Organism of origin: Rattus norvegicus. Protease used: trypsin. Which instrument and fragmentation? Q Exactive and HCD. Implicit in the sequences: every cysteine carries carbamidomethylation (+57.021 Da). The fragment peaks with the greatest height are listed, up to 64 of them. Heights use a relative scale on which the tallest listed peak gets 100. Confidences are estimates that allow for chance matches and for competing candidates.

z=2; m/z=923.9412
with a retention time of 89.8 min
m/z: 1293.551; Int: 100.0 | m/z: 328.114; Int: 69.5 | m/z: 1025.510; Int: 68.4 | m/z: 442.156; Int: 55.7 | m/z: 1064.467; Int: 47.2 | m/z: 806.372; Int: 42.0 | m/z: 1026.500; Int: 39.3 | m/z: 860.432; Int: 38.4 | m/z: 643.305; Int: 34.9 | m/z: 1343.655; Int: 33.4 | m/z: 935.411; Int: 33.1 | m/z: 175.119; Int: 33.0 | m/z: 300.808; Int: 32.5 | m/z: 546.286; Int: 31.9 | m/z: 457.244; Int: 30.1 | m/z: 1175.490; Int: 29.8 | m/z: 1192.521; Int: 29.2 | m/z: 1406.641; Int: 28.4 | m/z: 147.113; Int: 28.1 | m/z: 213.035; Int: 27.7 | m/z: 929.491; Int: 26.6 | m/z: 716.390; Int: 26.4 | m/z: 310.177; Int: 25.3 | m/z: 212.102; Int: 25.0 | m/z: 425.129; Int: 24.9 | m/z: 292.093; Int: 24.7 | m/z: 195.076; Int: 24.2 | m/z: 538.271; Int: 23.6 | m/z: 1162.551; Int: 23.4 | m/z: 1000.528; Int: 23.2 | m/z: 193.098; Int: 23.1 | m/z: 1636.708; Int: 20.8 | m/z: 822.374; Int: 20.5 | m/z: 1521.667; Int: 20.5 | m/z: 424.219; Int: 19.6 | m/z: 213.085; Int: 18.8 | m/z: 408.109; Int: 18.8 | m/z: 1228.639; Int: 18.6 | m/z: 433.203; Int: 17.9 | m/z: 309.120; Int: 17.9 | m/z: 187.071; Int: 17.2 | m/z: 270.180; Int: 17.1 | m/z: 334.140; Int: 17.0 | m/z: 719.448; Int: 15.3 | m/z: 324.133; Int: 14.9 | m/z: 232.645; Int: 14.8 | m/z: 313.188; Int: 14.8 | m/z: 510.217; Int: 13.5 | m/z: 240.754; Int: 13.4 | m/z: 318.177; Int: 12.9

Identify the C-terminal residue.
Lysine (K).

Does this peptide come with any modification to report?
No.

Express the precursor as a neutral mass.
1845.868 Da, where the mass equals 2 times (m/z − 1.00728).

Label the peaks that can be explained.
147.113 [y_1 +K], 318.177 [y_3 +GN], 433.203 [y_4 +D], 546.286 [y_5 +I], 716.390 [y_7 +AV], 929.491 [y_9 +NV], 1000.528 [y_10 +A], 1228.639 [y_12 +DL], 1343.655 [y_13 +D]

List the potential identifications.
{"SSGNSADDLANVAVIDGNK": "99%"}
Probably co-isolated: NPDDITQEEYGEFYK/2 at m/z 924.40, with 212.102 [b_2], 310.177 [y_2], 442.156 [b_4], 457.244 [y_3], 643.305 [y_5], 806.372 [y_6], 935.411 [y_7], 1293.551 [y_10], 1406.641 [y_11], 1521.667 [y_12]